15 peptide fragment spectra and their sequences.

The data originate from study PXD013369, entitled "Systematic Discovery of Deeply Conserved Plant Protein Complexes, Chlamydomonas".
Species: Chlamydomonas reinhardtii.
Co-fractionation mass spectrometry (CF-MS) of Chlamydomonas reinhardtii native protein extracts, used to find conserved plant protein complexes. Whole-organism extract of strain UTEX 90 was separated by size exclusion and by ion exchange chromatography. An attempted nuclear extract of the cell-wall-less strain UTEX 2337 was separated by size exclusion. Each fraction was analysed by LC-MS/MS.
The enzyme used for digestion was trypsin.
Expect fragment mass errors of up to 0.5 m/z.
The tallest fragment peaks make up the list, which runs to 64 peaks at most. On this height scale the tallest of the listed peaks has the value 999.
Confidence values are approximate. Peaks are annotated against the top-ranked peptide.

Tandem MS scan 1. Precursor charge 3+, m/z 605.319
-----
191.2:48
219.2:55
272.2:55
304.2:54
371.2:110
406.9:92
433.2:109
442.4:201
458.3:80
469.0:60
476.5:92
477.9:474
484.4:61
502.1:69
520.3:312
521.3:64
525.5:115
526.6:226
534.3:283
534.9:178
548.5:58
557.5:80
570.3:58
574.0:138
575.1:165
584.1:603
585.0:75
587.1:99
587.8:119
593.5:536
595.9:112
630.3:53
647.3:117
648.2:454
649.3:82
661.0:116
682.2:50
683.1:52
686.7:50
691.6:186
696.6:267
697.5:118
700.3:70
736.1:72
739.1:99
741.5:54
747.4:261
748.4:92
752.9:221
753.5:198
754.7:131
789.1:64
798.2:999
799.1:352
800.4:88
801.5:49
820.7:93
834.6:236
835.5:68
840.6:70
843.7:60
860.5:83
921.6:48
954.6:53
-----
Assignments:
ion	m/z
y2 +ER	304.2
y3 +E	433.2
y4 +S	520.3
y6 +VQ	747.4
y7 +L	860.5
y11++	593.5
y17++	843.7
b8	741.5
b9++ +A	406.9
b11 +AA	954.6
b11++	477.9
b12++ +L	534.3
b13++ +V	584.1
b15++ +QS	691.6
b17++ +EE	820.7
y5-H2O	630.3
y17-H2O++	834.6
b12-H2O++	525.5
b13-H2O++	575.1
a4 or b8++	371.2
b10++ or a5	442.4
y5 or b14++	648.2
y4 M+1	521.3
y6 M+1	748.4
Rank 1: QQAAASALAAALVQSEER
Conf.: 99%
Modifications: none
Theoretical neutral mass: 1812.9330 Da
Share of listed intensity explained: 48%
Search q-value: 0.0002

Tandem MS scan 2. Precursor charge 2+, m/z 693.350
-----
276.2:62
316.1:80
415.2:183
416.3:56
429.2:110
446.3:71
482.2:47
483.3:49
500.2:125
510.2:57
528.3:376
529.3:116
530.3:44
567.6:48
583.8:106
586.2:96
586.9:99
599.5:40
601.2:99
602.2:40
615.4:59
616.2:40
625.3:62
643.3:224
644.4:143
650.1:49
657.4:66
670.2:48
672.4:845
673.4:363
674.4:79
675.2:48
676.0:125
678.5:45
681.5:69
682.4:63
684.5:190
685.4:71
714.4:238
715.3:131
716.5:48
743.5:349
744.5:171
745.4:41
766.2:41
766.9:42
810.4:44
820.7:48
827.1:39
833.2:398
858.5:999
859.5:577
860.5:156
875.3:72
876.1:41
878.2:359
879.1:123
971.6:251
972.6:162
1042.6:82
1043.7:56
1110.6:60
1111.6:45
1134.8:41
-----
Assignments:
ion	m/z
y2 +TR	276.2
y4 +GL	446.3
y6 +PE	672.4
y7 +A	743.5
y8 +D	858.5
y9 +I	971.6
y10 +A	1042.6
y11++ +E	586.2
b4	415.2
b5 +I	528.3
b6 +D	643.3
b7 +A	714.4
b11	1110.6
y4-NH3	429.2
b5-H2O	510.2
b6-H2O	625.3
a5	500.2
parent-H2O++	684.5
b4 M+1	416.3
b5 M+1	529.3
y6 M+1	673.4
b7 M+1	715.3
y7 M+1	744.5
y8 M+1	859.5
y9 M+1	972.6
y10 M+1	1043.7
b11 M+1	1111.6
Rank 1: VDEAIDAPEGLTR
Conf.: 99%
Modifications: none
Theoretical neutral mass: 1384.6834 Da
Share of listed intensity explained: 67%
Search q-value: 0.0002

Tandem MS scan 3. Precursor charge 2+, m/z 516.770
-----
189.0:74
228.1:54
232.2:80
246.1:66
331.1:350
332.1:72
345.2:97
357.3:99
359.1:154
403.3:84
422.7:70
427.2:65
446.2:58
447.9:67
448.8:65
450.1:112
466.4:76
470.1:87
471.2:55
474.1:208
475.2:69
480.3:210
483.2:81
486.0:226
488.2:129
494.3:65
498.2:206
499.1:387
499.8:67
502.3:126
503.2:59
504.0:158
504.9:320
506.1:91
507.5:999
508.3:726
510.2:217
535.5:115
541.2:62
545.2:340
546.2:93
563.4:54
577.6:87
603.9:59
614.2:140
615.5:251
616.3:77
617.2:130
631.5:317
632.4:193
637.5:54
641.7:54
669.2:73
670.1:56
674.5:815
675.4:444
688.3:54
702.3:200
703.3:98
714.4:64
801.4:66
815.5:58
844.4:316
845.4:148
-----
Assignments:
ion	m/z
y2 +GR	232.2
y3 +L	345.2
y4 +E	474.1
y5 +A	545.2
y6 +E	674.5
y8 +GL	844.4
y8++	422.7
y9++ +S	466.4
b2 +TS	189.0
b3 +G	246.1
b4 +L	359.1
b5 +E	488.2
b7 +AE	688.3
b8 +L	801.4
b3-H2O	228.1
b5-H2O	470.1
b6-H2O	541.2
parent-H2O++	507.5
y4 M+1	475.2
y5 M+1	546.2
y6 M+1	675.4
y8 M+1	845.4
Rank 1: TSGLEAELGR
Conf.: 99%
Modifications: none
Theoretical neutral mass: 1031.5247 Da
Share of listed intensity explained: 43%
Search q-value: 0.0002

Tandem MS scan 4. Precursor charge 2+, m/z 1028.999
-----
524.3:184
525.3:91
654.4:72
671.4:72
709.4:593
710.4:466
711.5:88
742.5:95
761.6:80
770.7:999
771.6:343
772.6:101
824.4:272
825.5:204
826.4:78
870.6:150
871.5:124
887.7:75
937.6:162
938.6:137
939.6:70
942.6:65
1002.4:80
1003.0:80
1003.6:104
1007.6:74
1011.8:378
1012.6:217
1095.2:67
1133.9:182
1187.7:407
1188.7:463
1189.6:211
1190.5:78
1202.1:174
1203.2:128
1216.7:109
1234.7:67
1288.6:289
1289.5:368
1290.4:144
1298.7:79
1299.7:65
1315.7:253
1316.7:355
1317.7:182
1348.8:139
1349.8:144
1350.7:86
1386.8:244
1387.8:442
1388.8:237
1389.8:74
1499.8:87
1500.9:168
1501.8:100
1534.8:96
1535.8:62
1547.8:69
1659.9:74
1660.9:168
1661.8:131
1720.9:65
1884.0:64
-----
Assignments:
ion	m/z
y3 +WYR	524.3
y5 +GQ	709.4
y6 +D	824.4
y7 +L	937.6
y9 +YS	1187.7
y10 +Q	1315.7
y11 +A	1386.8
y12 +L	1499.8
y13 +C(cam)	1659.9
b6	671.4
b7 +A	742.5
b8 +Q	870.6
b12	1348.8
y8-NH3	1007.6
y10-NH3	1298.7
y15-NH3	1884.0
b6-NH3	654.4
b11-NH3	1216.7
b13-H2O	1387.8
y10-NH3 M+1	1299.7
b12 M+1	1349.8
Rank 1: VGQLC(cam)LAQYSLDGQWYR
Conf.: 99%
Modifications: carbamidomethylation on C5
Theoretical neutral mass: 2055.9836 Da
Share of listed intensity explained: 33%
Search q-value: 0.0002

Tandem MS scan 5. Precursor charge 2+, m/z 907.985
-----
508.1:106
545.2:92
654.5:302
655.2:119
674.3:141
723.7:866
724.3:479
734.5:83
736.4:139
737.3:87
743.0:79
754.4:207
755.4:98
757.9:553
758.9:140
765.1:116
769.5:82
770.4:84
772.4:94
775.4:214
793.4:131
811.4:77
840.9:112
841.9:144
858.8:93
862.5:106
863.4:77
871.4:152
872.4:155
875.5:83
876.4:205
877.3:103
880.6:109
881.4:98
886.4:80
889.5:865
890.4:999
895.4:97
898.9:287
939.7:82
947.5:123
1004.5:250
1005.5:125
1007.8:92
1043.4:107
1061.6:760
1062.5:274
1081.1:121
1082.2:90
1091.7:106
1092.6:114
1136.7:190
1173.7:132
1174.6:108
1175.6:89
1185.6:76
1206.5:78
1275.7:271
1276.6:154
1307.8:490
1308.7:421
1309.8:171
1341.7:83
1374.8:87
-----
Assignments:
ion	m/z
y5	545.2
y6 +E	674.3
y7 +T	775.4
y8 +T	876.4
y9 +A	947.5
y10 +G	1004.5
y11 +G	1061.6
y13 +TL	1275.7
y14 +V	1374.8
b8	754.4
b9 +G	811.4
b15	1341.7
b8-H2O	736.4
parent-H2O++	898.9
b8 M+1	755.4
y8 M+1	877.3
y10 M+1	1005.5
y11 M+1	1062.5
y13 M+1	1276.6
Rank 1: GQAALVTLGGATTEAGELR
Conf.: 99%
Modifications: none
Theoretical neutral mass: 1813.9534 Da
Share of listed intensity explained: 29%
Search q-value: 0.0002

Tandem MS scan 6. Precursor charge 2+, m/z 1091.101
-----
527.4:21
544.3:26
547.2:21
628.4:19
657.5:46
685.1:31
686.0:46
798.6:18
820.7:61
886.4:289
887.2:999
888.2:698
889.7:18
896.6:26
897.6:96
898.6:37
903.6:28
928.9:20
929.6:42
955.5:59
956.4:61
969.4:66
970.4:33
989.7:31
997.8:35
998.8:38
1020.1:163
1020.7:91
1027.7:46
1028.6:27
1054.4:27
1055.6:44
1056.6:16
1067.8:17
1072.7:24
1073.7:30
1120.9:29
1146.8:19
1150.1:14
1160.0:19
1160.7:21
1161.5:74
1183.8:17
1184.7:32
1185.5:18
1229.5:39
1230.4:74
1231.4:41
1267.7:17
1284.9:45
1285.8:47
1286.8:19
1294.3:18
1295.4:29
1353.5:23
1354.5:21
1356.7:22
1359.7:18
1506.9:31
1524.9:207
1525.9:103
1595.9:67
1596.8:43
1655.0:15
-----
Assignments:
ion	m/z
y5	527.4
y9	897.6
y10 +T	998.8
y11 +G	1055.6
y12 +E	1184.7
y13 +T	1285.8
y16 +PAA	1524.9
y17 +A	1595.9
b6	657.5
b9 +PAA	896.6
b10 +T	997.8
b12 +EG	1183.8
b13 +T	1284.9
b17	1655.0
y13-H2O	1267.7
y16-H2O	1506.9
y9 M+1	898.6
y11 M+1	1056.6
y12 M+1	1185.5
y13 M+1	1286.8
y16 M+1	1525.9
y17 M+1	1596.8
Rank 1: LLIFVAPAATEGTPATTPAPSR
Conf.: 90%
Modifications: none
Theoretical neutral mass: 2180.1841 Da
Share of listed intensity explained: 23%
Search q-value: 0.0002

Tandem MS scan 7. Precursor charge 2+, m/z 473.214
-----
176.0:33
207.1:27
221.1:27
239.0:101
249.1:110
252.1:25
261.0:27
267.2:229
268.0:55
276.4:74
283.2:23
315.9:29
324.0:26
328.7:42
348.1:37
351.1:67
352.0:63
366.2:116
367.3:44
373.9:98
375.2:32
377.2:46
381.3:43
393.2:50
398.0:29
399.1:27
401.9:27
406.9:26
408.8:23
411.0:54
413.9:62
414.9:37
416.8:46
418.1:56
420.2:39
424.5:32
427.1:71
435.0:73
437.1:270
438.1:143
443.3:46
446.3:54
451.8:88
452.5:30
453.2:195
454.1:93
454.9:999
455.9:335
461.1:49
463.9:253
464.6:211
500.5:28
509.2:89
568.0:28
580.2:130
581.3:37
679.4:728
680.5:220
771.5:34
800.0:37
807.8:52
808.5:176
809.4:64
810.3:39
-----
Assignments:
ion	m/z
y4	509.2
y5 +A	580.2
y6 +V	679.4
y7 +E	808.5
b2 +HE	267.2
b3 +V	366.2
b4 +A	437.1
b2-H2O	249.1
b3-H2O	348.1
a2	239.0
y5 M+1	581.3
y6 M+1	680.5
y7 M+1	809.4
Rank 1: HEVASC(cam)SR
Conf.: 99%
Modifications: carbamidomethylation on C6
Theoretical neutral mass: 944.4134 Da
Share of listed intensity explained: 36%
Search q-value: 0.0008

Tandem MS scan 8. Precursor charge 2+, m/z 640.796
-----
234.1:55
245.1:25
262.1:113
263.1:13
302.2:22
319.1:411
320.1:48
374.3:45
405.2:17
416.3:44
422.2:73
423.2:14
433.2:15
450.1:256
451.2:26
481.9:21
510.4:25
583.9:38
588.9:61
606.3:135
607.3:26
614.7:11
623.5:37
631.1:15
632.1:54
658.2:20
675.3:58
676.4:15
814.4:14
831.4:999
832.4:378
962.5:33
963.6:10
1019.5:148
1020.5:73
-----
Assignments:
ion	m/z
y5	606.3
y7 +PQ	831.4
y7++	416.3
y8 +M	962.5
y8++	481.9
y9 +G	1019.5
y9++	510.4
y10++ +F	583.9
b2 +NF	262.1
b3 +G	319.1
b4 +M	450.1
b6 +PQ	675.3
y7-NH3	814.4
b2-NH3	245.1
b3-NH3	302.2
b4-NH3	433.2
b6-NH3	658.2
a2	234.1
a4	422.2
b4 M+1	451.2
y5 M+1	607.3
b6 M+1	676.4
y7 M+1	832.4
y8 M+1	963.6
y9 M+1	1020.5
Rank 1: NFGMPQPNGYR
Conf.: 99%
Modifications: none
Theoretical neutral mass: 1279.5768 Da
Share of listed intensity explained: 91%
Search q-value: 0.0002

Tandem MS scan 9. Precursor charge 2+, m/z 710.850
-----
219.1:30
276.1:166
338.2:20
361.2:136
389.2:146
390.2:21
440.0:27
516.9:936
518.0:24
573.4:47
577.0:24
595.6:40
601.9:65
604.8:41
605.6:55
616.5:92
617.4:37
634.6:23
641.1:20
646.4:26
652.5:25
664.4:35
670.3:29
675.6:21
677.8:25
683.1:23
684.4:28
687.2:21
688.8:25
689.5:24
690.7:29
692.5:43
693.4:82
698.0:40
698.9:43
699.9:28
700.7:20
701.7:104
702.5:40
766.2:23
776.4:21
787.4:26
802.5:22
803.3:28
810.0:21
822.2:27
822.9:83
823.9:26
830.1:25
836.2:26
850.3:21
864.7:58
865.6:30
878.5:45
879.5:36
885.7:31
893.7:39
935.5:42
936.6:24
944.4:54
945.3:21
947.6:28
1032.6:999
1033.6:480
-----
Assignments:
ion	m/z
y2 +YR	338.2
y5 +TNV	652.5
y7 +PE	878.5
y8 +G	935.5
y9 +P	1032.6
y9++	516.9
b2 +SM	219.1
b3 +G	276.1
b4 +L	389.2
a4	361.2
parent-H2O++	701.7
b4 M+1	390.2
y8 M+1	936.6
y9 M+1	1033.6
Rank 1: SMGLPGPETNVYR
Conf.: 99%
Modifications: none
Theoretical neutral mass: 1419.6816 Da
Share of listed intensity explained: 65%
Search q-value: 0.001

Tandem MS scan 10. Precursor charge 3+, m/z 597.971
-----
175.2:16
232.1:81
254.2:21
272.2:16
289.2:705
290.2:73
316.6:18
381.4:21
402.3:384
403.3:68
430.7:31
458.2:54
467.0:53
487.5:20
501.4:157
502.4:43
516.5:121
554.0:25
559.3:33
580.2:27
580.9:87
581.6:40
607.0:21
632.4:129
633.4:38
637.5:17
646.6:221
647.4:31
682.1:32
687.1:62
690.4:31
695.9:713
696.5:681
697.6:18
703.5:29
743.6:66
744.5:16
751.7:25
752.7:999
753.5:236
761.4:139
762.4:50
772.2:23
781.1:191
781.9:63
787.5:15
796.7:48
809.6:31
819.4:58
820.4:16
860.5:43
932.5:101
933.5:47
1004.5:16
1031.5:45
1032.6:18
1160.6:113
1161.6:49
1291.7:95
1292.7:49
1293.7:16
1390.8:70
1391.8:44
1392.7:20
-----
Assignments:
ion	m/z
y1 +R	175.2
y2 +G	232.1
y3 +G	289.2
y4 +L	402.3
y5 +V	501.4
y6 +M	632.4
y7 +E	761.4
y7++	381.4
y8 +V	860.5
y9++ +I	487.5
y13++	703.5
y15++ +DA	796.7
b5	458.2
b6 +T	559.3
b7 +M	690.4
b8 +E	819.4
b9 +I	932.5
b9++	467.0
b10 +V	1031.5
b10++	516.5
b11 +E	1160.6
b11++	580.9
b12 +M	1291.7
b12++	646.6
b13 +V	1390.8
b13++	695.9
b14++ +L	752.7
b15++ +G	781.1
b16++ +G	809.6
y4 M+1	403.3
y5 M+1	502.4
y6 M+1	633.4
y7 M+1	762.4
b8 M+1	820.4
b9 M+1	933.5
b10 M+1	1032.6
b11 M+1	1161.6
b12 M+1	1292.7
b13 M+1	1391.8
Rank 1: VTDAATMEIVEMVLGGR
Conf.: 99%
Modifications: none
Theoretical neutral mass: 1790.8907 Da
Share of listed intensity explained: 76%
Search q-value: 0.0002

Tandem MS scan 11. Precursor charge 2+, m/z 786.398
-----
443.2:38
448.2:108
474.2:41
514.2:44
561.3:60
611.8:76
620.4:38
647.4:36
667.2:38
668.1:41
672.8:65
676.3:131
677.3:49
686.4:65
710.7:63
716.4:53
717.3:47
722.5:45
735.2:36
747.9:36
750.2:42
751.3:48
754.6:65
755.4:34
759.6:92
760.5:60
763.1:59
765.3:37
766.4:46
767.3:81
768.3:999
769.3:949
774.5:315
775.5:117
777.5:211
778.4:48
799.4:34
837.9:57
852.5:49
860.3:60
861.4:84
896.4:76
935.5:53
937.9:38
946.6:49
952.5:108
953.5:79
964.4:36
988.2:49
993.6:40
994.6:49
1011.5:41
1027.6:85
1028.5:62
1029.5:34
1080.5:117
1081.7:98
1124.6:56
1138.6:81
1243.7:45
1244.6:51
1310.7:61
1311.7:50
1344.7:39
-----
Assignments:
ion	m/z
y3 +WSR	448.2
y4 +L	561.3
y5 +D	676.3
y7 +YI	952.5
y8 +Q	1080.5
y9 +Y	1243.7
y10 +T	1344.7
y10++	672.8
b6	620.4
b8 +YI	896.4
b9 +D	1011.5
b10 +L	1124.6
b11 +W	1310.7
y7-NH3	935.5
b5-H2O	474.2
b7-H2O	765.3
parent-H2O++	777.5
y5 M+1	677.3
y7 M+1	953.5
y8 M+1	1081.7
b11 M+1	1311.7
Rank 1: GAVTYQYIDLWSR
Conf.: 99%
Modifications: none
Theoretical neutral mass: 1570.7780 Da
Share of listed intensity explained: 26%
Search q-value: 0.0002

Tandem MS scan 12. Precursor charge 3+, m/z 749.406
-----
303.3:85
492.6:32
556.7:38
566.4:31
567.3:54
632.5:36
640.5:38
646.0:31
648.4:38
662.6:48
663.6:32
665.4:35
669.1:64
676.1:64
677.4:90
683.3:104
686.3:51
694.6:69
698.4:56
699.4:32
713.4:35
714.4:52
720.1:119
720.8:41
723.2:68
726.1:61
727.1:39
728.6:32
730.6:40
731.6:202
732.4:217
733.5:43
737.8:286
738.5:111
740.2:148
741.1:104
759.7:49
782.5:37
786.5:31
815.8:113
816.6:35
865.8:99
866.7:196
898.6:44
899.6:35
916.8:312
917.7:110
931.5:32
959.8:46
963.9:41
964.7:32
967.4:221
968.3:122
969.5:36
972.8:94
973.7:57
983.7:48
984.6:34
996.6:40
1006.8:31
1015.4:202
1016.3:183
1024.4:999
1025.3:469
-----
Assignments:
ion	m/z
y2 +KR	303.3
y8	983.7
y11++ +FEK	694.6
y13++ +LE	815.8
y14++ +T	865.8
y15++ +T	916.8
y16++ +T	967.4
y17++ +N	1024.4
y17+++	683.3
b11++	632.5
b13++ +PL	737.8
b17++	972.8
y8 M+1	984.6
Rank 1: AQNTTTLEFEKPLLELDKR
Conf.: 99%
Modifications: none
Theoretical neutral mass: 2245.1954 Da
Share of listed intensity explained: 39%
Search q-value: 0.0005

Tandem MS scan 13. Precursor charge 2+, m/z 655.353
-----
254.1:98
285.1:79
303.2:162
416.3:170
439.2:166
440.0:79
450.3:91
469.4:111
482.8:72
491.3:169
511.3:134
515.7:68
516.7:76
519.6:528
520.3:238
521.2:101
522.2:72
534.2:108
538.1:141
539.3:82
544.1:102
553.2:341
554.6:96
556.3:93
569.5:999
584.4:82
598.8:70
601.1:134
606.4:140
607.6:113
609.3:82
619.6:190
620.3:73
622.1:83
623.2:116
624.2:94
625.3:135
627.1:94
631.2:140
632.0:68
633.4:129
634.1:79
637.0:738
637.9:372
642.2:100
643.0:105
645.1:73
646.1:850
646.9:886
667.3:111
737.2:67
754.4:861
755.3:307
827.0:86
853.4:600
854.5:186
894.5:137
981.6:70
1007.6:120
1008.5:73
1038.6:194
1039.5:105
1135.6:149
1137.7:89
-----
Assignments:
ion	m/z
y2 +QR	303.2
y3 +L	416.3
y4 +H	553.2
y5 +N	667.3
y6 +S	754.4
y7 +V	853.4
y8 +Q	981.6
y8++	491.3
y9 +G	1038.6
y9++	519.6
y10 +V	1137.7
y10++	569.5
b6	556.3
b9 +SNH	894.5
b10 +L	1007.6
b11 +Q	1135.6
y2-H2O	285.1
b3-H2O	254.1
b5-H2O	439.2
b7-H2O	625.3
parent-H2O++	646.1
y6 M+1	755.3
y7 M+1	854.5
b10 M+1	1008.5
y9 M+1	1039.5
Rank 1: ATVGQVSNHLQR
Conf.: 99%
Modifications: none
Theoretical neutral mass: 1308.6898 Da
Share of listed intensity explained: 54%
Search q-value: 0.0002

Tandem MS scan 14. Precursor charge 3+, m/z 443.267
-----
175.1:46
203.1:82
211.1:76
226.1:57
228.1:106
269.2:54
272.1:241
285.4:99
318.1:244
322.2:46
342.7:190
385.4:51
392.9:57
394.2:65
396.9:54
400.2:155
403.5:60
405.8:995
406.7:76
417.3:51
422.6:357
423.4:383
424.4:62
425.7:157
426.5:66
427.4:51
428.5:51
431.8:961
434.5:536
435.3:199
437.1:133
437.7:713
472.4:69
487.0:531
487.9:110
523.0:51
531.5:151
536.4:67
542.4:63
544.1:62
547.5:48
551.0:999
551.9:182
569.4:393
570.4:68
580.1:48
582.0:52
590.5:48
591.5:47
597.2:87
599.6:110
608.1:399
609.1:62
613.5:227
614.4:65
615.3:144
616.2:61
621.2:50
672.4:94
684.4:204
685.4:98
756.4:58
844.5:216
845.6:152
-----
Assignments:
ion	m/z
y1 +R	175.1
y2 +F	322.2
y3 +T	423.4
y4 +I	536.4
y7 +PPN	844.5
y7++	422.6
y8++ +K	487.0
y9++ +K	551.0
y10++ +N	608.1
y10+++	405.8
b2 +LN	228.1
b7++	396.9
b2-NH3	211.1
y3 M+1	424.4
Rank 1: LNKKPPNITFR
Conf.: 99%
Modifications: none
Theoretical neutral mass: 1326.7772 Da
Share of listed intensity explained: 38%
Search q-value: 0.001

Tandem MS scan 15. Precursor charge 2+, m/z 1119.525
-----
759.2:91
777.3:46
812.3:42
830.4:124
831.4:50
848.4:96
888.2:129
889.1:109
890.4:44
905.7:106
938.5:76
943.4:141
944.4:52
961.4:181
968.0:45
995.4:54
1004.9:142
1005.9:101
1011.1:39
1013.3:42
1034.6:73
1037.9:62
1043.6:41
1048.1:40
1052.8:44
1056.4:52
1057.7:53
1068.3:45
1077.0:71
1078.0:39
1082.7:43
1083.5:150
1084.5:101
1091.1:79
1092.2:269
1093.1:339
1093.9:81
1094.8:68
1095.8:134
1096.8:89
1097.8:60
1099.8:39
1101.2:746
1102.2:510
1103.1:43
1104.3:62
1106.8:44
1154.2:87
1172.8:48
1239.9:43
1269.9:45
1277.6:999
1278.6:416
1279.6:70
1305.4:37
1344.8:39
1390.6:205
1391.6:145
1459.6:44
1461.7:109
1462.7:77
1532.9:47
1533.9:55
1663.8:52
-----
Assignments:
ion	m/z
y11	1277.6
y12 +L	1390.6
y13 +A	1461.7
y14 +A	1532.9
y15 +M	1663.8
b8	777.3
b9 +A	848.4
b10 +L	961.4
b8-H2O	759.2
b9-H2O	830.4
b10-H2O	943.4
b10-H2O M+1	944.4
y11 M+1	1278.6
y12 M+1	1391.6
y13 M+1	1462.7
y14 M+1	1533.9
Rank 1: SMAADVMAALPSDEEVFADLR
Conf.: 90%
Modifications: none
Theoretical neutral mass: 2237.0344 Da
Share of listed intensity explained: 37%
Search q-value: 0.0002